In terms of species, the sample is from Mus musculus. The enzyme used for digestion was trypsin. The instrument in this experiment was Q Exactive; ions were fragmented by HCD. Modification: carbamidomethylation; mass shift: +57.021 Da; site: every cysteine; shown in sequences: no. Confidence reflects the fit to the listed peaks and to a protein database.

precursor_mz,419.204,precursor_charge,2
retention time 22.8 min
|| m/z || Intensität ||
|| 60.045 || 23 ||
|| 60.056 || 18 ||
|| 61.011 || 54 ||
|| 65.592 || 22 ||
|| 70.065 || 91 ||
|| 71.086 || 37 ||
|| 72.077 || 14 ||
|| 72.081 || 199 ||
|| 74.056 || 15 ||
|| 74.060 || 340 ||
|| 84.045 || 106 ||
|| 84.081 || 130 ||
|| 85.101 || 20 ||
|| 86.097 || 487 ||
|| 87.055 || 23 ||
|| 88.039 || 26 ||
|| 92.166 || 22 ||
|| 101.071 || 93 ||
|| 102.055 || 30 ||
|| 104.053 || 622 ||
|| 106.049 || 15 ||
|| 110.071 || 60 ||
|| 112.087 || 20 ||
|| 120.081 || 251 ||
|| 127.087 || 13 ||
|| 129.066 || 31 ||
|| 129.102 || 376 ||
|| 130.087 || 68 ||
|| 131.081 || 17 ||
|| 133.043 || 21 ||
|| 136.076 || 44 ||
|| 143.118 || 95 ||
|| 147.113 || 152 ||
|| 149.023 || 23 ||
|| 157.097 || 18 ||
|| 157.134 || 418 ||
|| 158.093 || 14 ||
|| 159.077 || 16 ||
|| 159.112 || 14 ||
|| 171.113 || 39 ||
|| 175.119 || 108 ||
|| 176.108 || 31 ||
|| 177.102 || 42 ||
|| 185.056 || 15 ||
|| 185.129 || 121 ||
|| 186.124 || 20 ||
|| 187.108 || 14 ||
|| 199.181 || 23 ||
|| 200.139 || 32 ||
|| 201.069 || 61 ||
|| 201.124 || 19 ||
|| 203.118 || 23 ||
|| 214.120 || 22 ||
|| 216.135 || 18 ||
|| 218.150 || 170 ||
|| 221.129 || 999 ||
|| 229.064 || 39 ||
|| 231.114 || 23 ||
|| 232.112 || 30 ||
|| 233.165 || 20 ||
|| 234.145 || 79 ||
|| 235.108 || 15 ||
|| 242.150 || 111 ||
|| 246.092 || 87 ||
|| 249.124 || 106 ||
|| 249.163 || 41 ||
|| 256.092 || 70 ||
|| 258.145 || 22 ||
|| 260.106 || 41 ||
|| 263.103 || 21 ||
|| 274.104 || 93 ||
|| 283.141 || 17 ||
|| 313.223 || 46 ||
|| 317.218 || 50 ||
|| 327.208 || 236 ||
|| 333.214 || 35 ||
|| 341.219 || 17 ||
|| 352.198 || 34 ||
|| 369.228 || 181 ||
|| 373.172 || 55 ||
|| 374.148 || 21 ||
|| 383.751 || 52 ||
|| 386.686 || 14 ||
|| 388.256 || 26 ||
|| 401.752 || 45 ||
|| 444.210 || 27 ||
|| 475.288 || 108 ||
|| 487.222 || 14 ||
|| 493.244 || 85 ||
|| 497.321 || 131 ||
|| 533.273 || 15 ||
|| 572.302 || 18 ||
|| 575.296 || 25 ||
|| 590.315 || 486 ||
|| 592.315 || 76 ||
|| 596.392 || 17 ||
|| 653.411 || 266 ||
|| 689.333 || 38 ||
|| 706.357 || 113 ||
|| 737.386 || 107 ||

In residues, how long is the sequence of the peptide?
Length: 7 residues.

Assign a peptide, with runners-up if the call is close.
MNVCVSK
P(correct): 99%

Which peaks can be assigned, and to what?
147.113 [y1]; 234.145 [y2]; 333.214 [y3]; 493.244 [y4]; 592.315 [y5]; 706.357 [y6]; 246.092 [b2]; 129.102 [y1-18]; 130.087 [y1-17]; 216.135 [y2-18]; 689.333 [y6-17]; 229.064 [b2-17]; 60.045 [immonium S]; 72.081 [immonium V]; 84.081 [immonium K-17]; 87.055 [immonium N]; 104.053 [immonium M]; 133.043 [immonium C(cam)]
Likely also present: TFDSAVAK (2+, m/z 419.72): 218.150 [y2]; 249.124 [b2]; 317.218 [y3]; 388.256 [y4]; 475.288 [y5]; 590.315 [y6]; 737.386 [y7]